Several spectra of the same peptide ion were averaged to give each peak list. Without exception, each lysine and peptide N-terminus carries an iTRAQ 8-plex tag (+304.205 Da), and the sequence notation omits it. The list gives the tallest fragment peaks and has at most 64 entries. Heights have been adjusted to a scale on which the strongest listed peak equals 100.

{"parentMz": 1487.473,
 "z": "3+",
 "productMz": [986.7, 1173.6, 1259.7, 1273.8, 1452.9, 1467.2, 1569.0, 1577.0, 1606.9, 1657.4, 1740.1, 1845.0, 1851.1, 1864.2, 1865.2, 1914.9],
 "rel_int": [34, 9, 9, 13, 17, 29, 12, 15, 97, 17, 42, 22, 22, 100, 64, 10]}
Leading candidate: FKELVDDLAM[Oxidation]QAVANPQVQYVSIEDIPEEIK (60%); else something unlisted (40%)
Matched peaks: 1259.7 [y8-NH3] | 1273.8 [y20^2] | 1569.0 [b8] | 1657.4 [b24^2] | 1914.9 [b11]

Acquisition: The sample comes from Arabidopsis thaliana. Fragmentation = CID. Fragment tolerance: 0.5 m/z.